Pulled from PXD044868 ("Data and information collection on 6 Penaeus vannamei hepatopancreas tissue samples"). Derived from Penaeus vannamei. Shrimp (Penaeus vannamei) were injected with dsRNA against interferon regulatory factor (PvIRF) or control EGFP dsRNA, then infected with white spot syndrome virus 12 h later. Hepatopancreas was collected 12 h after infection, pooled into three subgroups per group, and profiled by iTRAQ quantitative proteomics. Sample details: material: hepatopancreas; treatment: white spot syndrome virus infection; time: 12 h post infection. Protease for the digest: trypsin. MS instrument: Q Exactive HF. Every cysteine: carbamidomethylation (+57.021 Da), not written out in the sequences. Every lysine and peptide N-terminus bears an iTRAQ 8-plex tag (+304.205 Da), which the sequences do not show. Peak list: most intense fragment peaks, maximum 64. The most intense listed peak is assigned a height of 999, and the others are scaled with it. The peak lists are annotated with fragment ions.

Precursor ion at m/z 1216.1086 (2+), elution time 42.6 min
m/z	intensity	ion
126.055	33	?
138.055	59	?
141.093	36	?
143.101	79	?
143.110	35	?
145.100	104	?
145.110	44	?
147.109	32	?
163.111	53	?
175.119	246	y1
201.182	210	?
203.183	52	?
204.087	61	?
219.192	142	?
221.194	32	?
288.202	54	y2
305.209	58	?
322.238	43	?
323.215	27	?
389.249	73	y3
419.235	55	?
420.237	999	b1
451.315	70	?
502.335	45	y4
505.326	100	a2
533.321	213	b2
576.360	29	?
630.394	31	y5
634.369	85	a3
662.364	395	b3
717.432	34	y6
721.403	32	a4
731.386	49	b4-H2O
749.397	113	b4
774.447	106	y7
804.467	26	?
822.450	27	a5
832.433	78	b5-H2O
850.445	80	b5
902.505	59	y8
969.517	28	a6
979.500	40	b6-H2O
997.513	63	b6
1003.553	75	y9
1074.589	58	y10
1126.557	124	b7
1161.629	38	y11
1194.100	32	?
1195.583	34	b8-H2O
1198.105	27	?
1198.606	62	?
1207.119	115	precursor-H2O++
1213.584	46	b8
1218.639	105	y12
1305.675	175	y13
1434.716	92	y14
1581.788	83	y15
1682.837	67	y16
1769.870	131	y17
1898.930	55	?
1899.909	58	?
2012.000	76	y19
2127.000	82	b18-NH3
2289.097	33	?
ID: DLESTFESGSATQGSQLTIR - 99%
Modifications: only the fixed ones
Precursor error: -6.4 ppm
Bonds covered: 19 of 19
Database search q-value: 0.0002
Protein match: Glucosidase II subunit alpha (C7M84_001073, A0A3R7PRD0)
Location: 887-906
Neutral mass: 2430.203 Da
Stretches of unproven order: none